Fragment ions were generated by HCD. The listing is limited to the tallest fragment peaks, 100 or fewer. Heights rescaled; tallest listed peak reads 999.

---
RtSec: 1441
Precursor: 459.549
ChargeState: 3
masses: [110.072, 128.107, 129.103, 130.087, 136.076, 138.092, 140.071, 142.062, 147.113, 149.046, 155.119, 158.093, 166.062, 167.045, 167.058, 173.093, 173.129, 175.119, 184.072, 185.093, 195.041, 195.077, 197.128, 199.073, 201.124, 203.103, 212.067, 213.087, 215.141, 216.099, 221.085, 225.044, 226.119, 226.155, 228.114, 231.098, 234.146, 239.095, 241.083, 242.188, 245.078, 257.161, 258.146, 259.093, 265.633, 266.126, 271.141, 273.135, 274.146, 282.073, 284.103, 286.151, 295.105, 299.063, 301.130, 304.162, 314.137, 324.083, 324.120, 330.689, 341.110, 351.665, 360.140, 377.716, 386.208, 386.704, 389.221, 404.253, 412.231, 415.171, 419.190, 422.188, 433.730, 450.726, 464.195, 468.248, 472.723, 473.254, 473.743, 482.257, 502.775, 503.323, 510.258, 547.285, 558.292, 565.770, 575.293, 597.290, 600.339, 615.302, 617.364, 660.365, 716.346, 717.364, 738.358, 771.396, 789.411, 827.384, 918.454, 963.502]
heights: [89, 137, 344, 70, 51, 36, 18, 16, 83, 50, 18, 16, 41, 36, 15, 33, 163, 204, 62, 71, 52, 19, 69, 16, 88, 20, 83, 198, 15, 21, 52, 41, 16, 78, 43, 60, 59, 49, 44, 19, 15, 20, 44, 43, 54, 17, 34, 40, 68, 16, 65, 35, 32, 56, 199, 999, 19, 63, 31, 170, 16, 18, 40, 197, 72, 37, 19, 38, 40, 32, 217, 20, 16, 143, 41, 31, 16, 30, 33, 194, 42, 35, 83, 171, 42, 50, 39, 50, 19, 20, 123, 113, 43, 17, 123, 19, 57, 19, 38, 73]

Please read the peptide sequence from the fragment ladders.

Precursor m/z 459.549 at 3+ works out to 1375.625 Da neutral mass.

y ladder from the C-terminus, baseline water + proton = 19.018:
y1 175.119: +156.101 = R
y2 304.162: +129.043 = E
y3 419.190: +115.028 = D
y4 547.285: +128.095 = K
y5 660.365: +113.080 = L/I
y6 789.411: +129.046 = E
y7 918.454: +129.043 = E
End of the y ladder to MH+: 458.18 = a gap that this step does not resolve

The steps fix {458.18}EELKDER, where a mass stands for residues that they leave open. Mass does not tell L from I, so L stands for either.

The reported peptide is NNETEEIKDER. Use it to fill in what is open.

458.18 Da is NNET, whose residues add up to 458.176.
Whole peptide: calculated 1375.622 Da, measured 1375.625.

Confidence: secure
Peaks accounted for: 158.093 y1-NH3; 175.119 y1; 212.067 b2-NH3; 265.633 y4-NH3^2; 274.146 y4^2; 286.151 y2-H2O; 304.162 y2; 330.689 y5^2; 341.110 b3-NH3; 360.140 int ETE; 386.208 y6-H2O^2; 419.190 y3; 450.726 y7-H2O^2; 510.258 y8^2; 547.285 y4; 565.770 y9-H2O^2; 660.365 y5; 771.396 y6-H2O; 789.411 y6; 918.454 y7